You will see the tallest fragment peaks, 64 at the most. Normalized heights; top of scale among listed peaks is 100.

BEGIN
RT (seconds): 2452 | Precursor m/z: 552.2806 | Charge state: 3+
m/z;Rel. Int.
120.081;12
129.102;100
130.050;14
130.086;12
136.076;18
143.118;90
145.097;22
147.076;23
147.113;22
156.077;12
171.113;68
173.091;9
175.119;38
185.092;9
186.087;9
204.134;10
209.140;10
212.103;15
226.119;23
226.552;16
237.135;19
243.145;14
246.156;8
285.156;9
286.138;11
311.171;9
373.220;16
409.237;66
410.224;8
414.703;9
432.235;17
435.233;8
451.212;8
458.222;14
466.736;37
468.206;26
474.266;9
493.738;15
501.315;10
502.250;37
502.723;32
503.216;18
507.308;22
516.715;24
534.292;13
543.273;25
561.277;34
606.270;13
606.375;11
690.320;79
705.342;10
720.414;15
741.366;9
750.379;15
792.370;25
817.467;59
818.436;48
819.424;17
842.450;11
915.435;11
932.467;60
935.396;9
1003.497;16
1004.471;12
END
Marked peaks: [(129.102, "y1-18"), (792.370, "y7"), (147.113, "y1"), (237.135, "b2"), (432.235, "b8^2"), (750.379, "b7"), (606.270, "y5"), (130.086, "y1-17"), (209.140, "a2"), (705.342, "y6"), (173.091, "y3-17^2"), (311.171, "b6^2"), (435.233, "b4")]
Peptide call: HVPTVSELSVEDSQK
Reliability: very high
Next best: none close
Intensity explained: 18%; Protein: HIT family hydrolase, diadenosine tetraphosphate hydrolase (Ferpe_1789, H9UE99); Residues: 46-60; Species: Fervidobacterium pennivorans; Measured neutral mass: 1653.820 Da

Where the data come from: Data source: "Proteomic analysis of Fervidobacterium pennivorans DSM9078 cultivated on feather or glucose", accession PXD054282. Sample origin: Fervidobacterium pennivorans DSM 9078. Protease for the digest: trypsin. Tandem mass spectra were obtained on Orbitrap Exploris 480.